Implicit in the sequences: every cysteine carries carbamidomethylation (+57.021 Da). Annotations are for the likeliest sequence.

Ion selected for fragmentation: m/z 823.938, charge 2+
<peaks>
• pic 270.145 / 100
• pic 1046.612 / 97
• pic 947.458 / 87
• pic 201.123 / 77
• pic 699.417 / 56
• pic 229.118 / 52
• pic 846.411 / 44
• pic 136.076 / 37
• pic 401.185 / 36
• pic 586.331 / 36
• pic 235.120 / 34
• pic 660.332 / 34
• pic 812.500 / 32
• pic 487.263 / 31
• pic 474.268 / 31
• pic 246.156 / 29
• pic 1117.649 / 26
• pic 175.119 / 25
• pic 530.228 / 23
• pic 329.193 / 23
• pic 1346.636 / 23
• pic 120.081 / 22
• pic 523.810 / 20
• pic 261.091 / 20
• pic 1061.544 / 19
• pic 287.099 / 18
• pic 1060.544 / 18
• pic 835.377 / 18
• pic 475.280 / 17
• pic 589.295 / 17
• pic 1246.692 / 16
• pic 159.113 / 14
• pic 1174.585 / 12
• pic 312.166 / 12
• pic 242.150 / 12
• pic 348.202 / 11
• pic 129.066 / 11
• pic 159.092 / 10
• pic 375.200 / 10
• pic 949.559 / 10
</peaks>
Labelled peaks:
175.119	y1
235.120	internal PH
242.150	a2
261.091	internal ME
270.145	b2
312.166	y3-NH3
329.193	y3
348.202	internal PHI
401.185	b3
475.280	y9++
487.263	y5
523.810	y10++
530.228	b4
586.331	y6
699.417	y7
812.500	y8
835.377	b7
949.559	y9
1046.612	y10
1061.544	b9
1117.649	y11
1246.692	y12
Top hit: (fo)-LQMEAPHIIVGTPGR, probability 90%
Formula: C72H119N21O21S; Calculated monoisotopic mass: 1645.8610 Da; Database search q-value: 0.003; Neutral mass: 1645.861 Da; Stretches of unproven order: L1-Q2, G11-T12, P13-G14

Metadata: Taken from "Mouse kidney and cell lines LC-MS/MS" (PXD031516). Organism: Mus musculus. Sample details: genotype: wild type. Proteins were digested with trypsin. Fragmentation was done with HCD.